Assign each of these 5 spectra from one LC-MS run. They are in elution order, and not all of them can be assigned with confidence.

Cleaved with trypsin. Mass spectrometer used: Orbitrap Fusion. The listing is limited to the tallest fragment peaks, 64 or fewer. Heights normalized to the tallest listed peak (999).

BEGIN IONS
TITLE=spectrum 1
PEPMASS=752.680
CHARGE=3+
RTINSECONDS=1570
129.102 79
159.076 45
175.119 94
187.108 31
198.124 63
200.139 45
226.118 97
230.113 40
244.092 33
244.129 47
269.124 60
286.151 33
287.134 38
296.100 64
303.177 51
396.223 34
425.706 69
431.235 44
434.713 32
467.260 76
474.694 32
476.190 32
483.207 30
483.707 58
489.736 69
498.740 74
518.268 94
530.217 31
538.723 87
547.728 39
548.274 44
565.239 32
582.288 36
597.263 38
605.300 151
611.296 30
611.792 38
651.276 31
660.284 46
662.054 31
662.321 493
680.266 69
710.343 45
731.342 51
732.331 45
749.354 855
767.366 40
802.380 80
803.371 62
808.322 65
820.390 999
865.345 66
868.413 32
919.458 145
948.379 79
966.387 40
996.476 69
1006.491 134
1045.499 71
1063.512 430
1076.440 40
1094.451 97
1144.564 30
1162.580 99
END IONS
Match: KS[Phospho]PTADQGTQVGSVASGSSQQR
Confidence: 99%
Chemical formula: C86H147N30O39P
Assignments:
mz,ion
159.08,int(GT)
175.12,y1
187.11,int(SV)
198.12,b2-H3PO4
226.12,int(VGS-H2O)
230.11,int(TQ)
244.09,int(DQ)
244.13,int(VGS)
269.12,int(QGT-H2O)
286.15,y2-NH3
287.13,int(QGT)
296.10,b2
303.18,y2
396.22,b4-H3PO4
431.24,y3
434.71,b9-H3PO4++
467.26,b5-H3PO4
474.69,b9-H2O++
476.19,b4-H2O
498.74,b10-H3PO4++
518.27,y4
538.72,b10-H2O++
547.73,b10++
548.27,b11-H3PO4++
565.24,b5
582.29,b6-H3PO4
597.26,b11++
605.30,y5
660.28,b13-H2O++
662.32,y6
680.27,b6
710.34,b7-H3PO4
731.34,y7-H2O
732.33,y7-NH3
749.35,y7
767.37,b8-H3PO4
802.38,y8-H2O
803.37,y8-NH3
808.32,b7
820.39,y8
865.35,b8
868.41,b9-H3PO4
919.46,y9
948.38,b9-H2O
966.39,b9
996.48,b10-H3PO4
1006.49,y10
1045.50,y11-H2O
1063.51,y11
1076.44,b10-H2O
1094.45,b10
1144.56,y12-H2O
1162.58,y12

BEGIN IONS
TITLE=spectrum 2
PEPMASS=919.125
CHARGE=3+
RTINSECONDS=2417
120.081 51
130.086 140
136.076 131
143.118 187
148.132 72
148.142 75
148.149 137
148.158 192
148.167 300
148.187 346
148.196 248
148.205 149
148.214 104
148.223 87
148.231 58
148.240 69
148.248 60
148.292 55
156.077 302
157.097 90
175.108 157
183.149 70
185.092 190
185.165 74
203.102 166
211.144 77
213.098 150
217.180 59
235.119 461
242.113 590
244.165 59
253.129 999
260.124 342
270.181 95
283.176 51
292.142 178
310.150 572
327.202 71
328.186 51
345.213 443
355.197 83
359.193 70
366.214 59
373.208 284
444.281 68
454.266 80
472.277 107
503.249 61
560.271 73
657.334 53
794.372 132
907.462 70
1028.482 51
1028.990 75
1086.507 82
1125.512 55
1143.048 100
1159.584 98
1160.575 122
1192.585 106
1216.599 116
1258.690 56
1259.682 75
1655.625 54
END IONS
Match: TTGIVLDSGDGVSHTVPIYE[Carbamidomethyl]GYALPH
Confidence: 20%
Alternative assignments: TTGIVLDSGDGVSH[Carbamidomethyl]TVPIYEGYALPH (15%); something else (65%)
Same sequence; the site is what is uncertain.
Assignments (best match):
mz,ion
136.08,imm(Y)
156.08,y1
175.11,a2
185.09,b2-H2O
203.10,b2
235.12,y2-H2O
242.11,b3-H2O
253.13,y2
260.12,b3
270.18,int(GIV)
328.19,int(VLD)
345.21,a4
355.20,b4-H2O
366.21,y3
373.21,b4
444.28,a5
454.27,b5-H2O
472.28,b5
560.27,y9++
657.33,y6
1028.48,y19++
1028.99,y19++ 13C
1216.60,y10

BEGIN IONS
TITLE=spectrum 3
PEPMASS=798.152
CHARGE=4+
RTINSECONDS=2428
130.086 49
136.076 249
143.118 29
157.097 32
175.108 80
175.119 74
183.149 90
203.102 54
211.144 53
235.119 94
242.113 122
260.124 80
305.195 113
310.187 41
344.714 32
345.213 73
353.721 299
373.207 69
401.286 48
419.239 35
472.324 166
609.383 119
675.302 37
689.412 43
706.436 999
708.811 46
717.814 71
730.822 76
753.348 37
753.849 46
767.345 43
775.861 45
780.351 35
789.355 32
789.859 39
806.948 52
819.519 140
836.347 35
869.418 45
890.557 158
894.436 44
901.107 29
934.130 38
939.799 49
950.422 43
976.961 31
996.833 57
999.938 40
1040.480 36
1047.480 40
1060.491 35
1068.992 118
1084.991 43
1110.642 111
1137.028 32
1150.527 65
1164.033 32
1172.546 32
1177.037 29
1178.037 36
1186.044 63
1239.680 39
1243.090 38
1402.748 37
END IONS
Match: TTGIVLDSGDGVSHTVPIYEGYALPHAILR, carrying a calcium ion in place of two protons (+37.947 Da) at an undetermined site
Confidence: 90%
Assignments:
mz,ion
136.08,imm(Y)
157.10,int(GV)
175.11,a2
175.12,y1
183.15,int(PI-CO)
203.10,b2
211.14,int(PI)
235.12,int(PH)
242.11,b3-H2O
260.12,b3
305.20,y5++
345.21,a4
353.72,y6++
373.21,b4
401.29,y3
419.24,int(ALPH)
472.32,y4
609.38,y5
689.41,y6-NH3
706.44,y6
730.82,b15-H2O++
780.35,b16-H2O++
789.36,b16++
789.86,b16++ 13C
806.95,y14++
819.52,y7
890.56,y8
894.44,b18++
939.80,y26+++
1040.48,b20++
1068.99,b21++
1110.64,y10
1150.53,b22++
1177.04,b23-H2O++
1186.04,b23++
1239.68,y11
1402.75,y12

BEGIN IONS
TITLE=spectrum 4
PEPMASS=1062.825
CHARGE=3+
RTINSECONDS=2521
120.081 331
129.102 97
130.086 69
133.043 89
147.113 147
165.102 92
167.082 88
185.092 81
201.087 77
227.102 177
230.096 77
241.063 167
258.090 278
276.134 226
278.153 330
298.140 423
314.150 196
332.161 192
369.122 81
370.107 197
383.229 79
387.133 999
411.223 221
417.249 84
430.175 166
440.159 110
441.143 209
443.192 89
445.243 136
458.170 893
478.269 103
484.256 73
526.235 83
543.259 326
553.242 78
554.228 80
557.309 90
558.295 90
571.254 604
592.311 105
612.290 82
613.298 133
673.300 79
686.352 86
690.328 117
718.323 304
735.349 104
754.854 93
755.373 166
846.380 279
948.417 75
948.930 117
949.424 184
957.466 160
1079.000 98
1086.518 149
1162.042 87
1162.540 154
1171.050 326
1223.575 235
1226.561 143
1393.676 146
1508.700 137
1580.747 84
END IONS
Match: C[Carbamidomethyl]PEALFQPSFLGMEAN[Deamidated]GIHETTYNSIMK
Confidence: 99%
Chemical formula: C140H212N34O45S3
Assignments:
mz,ion
120.08,imm(F)
129.10,y1-H2O
130.09,y1-NH3
133.04,a1
147.11,y1
167.08,int(PS-H2O)
185.09,int(PS)
201.09,int(EA)
227.10,int(PE)
230.10,a2
258.09,b2
276.13,int(FQ)
278.15,y2
298.14,int(PEA)
314.15,int(PSF-H2O)
332.16,int(PSF)
369.12,b3-H2O
387.13,b3
411.22,int(PEAL)
430.18,a4
440.16,b4-H2O
445.24,int(PSFL)
458.17,b4
478.27,y4
543.26,a5
553.24,b5-H2O
558.30,int(PEALF)
571.25,b5
592.31,y5
612.29,y10++
686.35,int(PEALFQ)
690.33,a6
718.32,b6
754.85,y13++
755.37,y6
846.38,b7
948.93,y17++
949.42,y17++ 13C
957.47,y8
1079.00,y19++
1086.52,y9
1162.04,y21-H2O++
1162.54,y21-NH3++
1171.05,y21++
1223.58,y10
1226.56,y22-NH3++
1393.68,y12
1508.70,y13

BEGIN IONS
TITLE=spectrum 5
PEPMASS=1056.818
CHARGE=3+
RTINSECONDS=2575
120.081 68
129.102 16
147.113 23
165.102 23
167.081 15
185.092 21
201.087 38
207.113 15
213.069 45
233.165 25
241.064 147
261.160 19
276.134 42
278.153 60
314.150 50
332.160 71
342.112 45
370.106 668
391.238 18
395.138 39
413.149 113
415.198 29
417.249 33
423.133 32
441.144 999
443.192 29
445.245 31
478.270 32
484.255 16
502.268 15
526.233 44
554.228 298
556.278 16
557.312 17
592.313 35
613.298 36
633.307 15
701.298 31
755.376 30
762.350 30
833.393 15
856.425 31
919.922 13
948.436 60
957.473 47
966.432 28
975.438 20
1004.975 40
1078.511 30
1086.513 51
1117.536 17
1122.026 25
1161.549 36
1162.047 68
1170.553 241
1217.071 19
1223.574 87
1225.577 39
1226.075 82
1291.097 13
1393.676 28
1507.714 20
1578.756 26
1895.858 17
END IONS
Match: C[Pyro-carbamidomethyl]PEALFQPSFLGMEANGIHETTYNSIMK
Confidence: 75%
Alternative assignments: something else (25%)
Assignments:
mz,ion
120.08,imm(F)
129.10,y1-H2O
147.11,y1
167.08,int(PS-H2O)
185.09,int(PS)
201.09,int(EA)
213.07,a2
233.17,int(LF-CO)
241.06,b2
261.16,int(LF)
276.13,int(FQ)
278.15,y2
314.15,int(PSF-H2O)
332.16,int(PSF)
342.11,a3
370.11,b3
391.24,y3
413.15,a4
423.13,b4-H2O
441.14,b4
445.25,int(PSFL)
478.27,y4
502.27,int(PSFLG)
526.23,a5
554.23,b5
592.31,y5
633.31,int(PSFLGM)
701.30,b6
755.38,y6
856.43,y7
919.92,y16++
948.44,y17++
957.47,y8
1004.98,y18++
1078.51,y19++
1086.51,y9
1122.03,y20++
1161.55,y21-H2O++
1162.05,y21-NH3++
1170.55,y21++
1223.57,y10
1225.58,y22-H2O++
1226.08,y22-NH3++
1393.68,y12
1507.71,y13
1578.76,y14
1895.86,y17